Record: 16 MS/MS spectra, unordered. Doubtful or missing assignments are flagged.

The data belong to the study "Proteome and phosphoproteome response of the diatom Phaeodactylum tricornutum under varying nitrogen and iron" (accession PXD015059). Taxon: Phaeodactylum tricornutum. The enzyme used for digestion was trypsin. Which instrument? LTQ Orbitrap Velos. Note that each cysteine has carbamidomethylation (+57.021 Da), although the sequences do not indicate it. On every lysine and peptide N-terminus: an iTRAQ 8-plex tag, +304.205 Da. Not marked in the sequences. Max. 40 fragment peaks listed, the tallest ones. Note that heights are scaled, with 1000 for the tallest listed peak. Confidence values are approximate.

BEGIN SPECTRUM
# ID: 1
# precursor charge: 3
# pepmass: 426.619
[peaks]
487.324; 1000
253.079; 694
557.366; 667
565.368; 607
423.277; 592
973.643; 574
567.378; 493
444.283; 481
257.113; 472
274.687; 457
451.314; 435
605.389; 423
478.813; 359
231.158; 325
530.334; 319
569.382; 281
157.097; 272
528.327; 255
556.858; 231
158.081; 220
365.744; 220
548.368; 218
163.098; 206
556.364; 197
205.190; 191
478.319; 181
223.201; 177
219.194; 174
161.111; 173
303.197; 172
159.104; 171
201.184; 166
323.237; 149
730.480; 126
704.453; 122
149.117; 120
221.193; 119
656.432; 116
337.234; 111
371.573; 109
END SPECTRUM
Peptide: no reliable match

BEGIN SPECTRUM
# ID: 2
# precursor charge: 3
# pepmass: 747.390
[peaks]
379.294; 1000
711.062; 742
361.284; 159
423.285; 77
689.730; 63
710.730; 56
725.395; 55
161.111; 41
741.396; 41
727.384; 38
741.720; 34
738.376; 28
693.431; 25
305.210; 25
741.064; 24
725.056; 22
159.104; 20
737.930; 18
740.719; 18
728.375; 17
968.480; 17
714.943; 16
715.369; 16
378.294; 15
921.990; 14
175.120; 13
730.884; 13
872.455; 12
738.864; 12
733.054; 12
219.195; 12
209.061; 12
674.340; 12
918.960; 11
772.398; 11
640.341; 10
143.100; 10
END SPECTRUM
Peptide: VYGPATTTHDLYQQSVR, 55%
Fragment annotation: y1 = 175.120 | tag ion = 305.210 | b10²⁺ = 674.340 | b11²⁺ = 730.884 | parent-H2O³⁺ = 741.396 | parent-NH3³⁺ = 741.720 | y16²⁺ = 918.960

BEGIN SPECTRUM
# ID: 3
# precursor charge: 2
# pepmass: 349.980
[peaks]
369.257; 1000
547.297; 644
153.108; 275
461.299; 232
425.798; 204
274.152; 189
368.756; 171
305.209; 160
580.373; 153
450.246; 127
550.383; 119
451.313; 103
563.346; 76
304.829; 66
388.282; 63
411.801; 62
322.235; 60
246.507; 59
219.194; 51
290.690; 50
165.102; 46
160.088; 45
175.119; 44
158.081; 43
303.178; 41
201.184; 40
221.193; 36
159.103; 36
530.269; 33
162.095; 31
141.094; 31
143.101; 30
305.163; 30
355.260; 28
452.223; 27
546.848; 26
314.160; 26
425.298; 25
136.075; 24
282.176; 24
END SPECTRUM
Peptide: unassigned

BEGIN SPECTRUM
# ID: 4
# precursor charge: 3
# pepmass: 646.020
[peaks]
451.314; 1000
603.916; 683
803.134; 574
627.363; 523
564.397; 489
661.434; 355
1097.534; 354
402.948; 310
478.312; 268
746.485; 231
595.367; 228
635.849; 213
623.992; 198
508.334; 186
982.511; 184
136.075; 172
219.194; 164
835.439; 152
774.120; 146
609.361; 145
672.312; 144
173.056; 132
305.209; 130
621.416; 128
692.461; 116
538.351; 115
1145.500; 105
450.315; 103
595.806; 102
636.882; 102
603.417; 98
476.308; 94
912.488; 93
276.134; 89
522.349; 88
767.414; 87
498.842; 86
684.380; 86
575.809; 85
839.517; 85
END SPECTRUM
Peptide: TVENSFDFQLK, 80%
Fragment annotation: tag ion = 305.209 | y1 = 451.314 | y2 = 564.397 | y3 = 692.461 | b5 = 835.439 | y4 = 839.517 | b6 = 982.511 | b7 = 1097.534

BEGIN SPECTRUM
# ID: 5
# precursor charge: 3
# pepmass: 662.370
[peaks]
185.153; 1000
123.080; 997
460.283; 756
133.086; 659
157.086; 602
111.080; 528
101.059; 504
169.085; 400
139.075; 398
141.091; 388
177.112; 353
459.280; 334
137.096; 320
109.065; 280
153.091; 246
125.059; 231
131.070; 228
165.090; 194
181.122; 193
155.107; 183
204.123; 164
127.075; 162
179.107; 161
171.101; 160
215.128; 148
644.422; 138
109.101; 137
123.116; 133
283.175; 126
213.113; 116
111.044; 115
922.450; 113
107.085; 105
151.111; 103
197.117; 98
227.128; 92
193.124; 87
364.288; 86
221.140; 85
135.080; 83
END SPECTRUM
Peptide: unknown

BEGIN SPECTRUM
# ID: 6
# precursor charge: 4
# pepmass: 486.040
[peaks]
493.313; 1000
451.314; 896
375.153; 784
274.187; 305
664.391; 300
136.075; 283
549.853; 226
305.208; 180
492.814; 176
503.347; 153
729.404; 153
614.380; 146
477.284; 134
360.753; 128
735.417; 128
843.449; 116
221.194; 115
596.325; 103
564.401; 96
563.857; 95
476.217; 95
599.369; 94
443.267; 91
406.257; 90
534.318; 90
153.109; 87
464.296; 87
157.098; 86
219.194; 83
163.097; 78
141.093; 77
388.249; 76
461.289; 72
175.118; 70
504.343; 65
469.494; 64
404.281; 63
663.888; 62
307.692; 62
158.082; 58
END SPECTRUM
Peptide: TFKINDYK, 90%
Protein match: Photosystem I reaction center subunit II (psaD, A0A6B9XSC4); Order not fixed by the main ion series: F2-K3
Fragment annotation: imm. Y = 136.075 | tag ion = 305.208 | y2²⁺ = 307.692 | b1 = 406.257 | y1 = 451.314 | b3²⁺ = 493.313 | b4²⁺ = 549.853 | y2 = 614.380 | b6²⁺ = 664.391 | y3 = 729.404 | y4 = 843.449

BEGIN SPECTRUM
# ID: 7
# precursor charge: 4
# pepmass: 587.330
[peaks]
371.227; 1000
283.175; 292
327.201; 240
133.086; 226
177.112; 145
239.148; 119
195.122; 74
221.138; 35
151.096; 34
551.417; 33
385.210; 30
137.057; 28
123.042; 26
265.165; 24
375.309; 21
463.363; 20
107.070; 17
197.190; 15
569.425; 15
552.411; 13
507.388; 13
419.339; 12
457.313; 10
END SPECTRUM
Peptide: none found

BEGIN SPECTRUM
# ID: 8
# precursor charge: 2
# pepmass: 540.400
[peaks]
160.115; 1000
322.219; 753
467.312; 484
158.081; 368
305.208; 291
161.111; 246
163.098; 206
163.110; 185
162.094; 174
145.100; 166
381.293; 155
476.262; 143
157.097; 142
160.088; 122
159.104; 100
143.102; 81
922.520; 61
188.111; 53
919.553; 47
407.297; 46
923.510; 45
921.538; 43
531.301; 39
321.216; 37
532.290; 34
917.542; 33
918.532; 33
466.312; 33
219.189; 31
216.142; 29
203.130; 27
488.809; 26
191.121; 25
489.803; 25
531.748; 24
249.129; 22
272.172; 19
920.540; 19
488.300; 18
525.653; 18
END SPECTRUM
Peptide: unassigned

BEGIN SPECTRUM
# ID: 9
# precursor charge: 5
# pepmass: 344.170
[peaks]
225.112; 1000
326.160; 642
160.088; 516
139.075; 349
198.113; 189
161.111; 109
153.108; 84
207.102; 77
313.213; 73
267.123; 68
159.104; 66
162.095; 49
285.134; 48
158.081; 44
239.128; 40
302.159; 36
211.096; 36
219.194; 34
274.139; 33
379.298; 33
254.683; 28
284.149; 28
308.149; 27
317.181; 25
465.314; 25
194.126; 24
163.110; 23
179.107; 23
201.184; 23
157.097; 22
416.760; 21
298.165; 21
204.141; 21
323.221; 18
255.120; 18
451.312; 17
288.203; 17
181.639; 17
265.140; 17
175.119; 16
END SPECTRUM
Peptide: none found

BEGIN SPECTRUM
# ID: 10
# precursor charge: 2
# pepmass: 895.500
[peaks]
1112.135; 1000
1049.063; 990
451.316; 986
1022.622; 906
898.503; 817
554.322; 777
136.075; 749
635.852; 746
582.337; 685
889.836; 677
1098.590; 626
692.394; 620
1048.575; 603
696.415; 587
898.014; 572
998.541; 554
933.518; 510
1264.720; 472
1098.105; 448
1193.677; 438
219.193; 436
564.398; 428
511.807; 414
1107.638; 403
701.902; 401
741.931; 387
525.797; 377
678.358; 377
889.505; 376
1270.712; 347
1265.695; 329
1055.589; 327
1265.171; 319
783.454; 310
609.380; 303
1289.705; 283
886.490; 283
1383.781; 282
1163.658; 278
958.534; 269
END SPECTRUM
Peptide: not identified

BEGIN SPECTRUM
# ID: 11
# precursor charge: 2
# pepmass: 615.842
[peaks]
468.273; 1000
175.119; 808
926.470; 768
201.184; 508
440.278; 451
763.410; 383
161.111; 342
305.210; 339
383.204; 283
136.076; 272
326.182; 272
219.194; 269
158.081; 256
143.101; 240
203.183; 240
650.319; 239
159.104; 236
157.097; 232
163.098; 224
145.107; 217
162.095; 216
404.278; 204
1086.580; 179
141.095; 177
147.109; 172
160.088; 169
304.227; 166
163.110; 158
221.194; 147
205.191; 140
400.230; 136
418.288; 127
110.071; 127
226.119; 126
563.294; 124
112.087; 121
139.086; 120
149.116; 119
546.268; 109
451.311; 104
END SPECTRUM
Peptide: YLSPQYR, 55%
Fragment annotation: imm. R-NH3 = 112.087 | imm. Y = 136.076 | y1 = 175.119 | tag ion = 305.210 | a1 = 440.278 | b1 = 468.273 | y4-NH3 = 546.268 | y4 = 563.294 | y6 = 763.410

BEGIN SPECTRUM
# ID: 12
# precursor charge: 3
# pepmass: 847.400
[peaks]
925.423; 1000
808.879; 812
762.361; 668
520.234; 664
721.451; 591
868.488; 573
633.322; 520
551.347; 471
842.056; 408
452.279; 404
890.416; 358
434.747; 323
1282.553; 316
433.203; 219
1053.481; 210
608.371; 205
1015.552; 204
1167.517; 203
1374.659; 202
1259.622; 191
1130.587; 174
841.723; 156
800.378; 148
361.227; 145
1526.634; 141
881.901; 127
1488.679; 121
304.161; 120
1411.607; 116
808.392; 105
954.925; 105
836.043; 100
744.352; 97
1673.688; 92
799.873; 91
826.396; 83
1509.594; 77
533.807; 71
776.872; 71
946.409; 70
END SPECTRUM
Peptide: no reliable match

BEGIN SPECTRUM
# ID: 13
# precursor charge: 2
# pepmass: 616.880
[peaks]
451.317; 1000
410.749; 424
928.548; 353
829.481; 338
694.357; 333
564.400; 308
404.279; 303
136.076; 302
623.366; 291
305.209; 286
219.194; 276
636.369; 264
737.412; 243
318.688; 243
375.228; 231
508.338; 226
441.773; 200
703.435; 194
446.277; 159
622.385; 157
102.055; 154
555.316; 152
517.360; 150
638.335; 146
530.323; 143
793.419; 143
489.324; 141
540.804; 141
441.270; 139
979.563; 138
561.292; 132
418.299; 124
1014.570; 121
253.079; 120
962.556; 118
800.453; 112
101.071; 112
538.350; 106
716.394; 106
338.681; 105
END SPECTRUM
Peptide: VLADELLR, 35%
Fragment annotation: imm. E = 102.055 | b1 = 404.279 | b2 = 517.360 | y4 = 530.323 | b4 = 703.435 | y6 = 716.394 | y7 = 829.481

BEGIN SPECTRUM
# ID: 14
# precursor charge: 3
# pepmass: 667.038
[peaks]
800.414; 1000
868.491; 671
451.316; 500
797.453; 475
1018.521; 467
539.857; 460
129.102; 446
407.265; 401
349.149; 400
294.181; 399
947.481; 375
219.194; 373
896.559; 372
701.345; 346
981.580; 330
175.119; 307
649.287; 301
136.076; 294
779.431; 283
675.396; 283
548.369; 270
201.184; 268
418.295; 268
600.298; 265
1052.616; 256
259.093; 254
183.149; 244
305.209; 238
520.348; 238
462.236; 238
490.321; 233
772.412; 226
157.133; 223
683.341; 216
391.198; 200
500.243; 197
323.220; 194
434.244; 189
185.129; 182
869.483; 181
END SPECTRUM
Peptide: no peptide assigned

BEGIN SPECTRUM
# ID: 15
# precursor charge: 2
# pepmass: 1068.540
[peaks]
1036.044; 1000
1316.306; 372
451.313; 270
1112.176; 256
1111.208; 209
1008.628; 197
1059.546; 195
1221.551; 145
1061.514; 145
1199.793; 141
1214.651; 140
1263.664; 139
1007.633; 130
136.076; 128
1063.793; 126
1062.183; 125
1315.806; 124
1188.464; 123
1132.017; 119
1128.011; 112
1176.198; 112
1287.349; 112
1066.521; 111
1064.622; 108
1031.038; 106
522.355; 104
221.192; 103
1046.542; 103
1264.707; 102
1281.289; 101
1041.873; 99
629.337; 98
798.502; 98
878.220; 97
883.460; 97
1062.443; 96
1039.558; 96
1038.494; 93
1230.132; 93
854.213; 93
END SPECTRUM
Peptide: unidentified

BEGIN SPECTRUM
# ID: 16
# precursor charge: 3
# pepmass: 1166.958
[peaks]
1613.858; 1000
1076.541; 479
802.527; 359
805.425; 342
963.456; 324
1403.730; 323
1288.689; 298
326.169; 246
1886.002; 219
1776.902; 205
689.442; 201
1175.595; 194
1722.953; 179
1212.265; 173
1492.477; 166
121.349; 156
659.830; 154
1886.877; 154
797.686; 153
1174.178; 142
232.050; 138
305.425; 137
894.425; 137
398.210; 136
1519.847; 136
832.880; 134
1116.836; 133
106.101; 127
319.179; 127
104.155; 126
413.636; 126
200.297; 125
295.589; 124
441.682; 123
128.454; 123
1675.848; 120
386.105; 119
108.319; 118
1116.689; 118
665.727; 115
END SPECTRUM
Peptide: TLGLLTFDLDDTLYPIDLVLNEANAAFAR, 90%
Protein match: Haloacid dehalogenase-like hydrolase (PHATRDRAFT_47922, B7G5D1); Order not fixed by the main ion series: T1-L4, T6-L13, P15-I16, N21-R29
Fragment annotation: PID internal = 326.169 | b4 = 689.442 | b5 = 802.527 | y9 = 963.456 | y10 = 1076.541 | y11 = 1175.595 | y12 = 1288.689 | y13 = 1403.730 | y15 = 1613.858 | b13 = 1722.953 | y16 = 1776.902 | b14 = 1886.002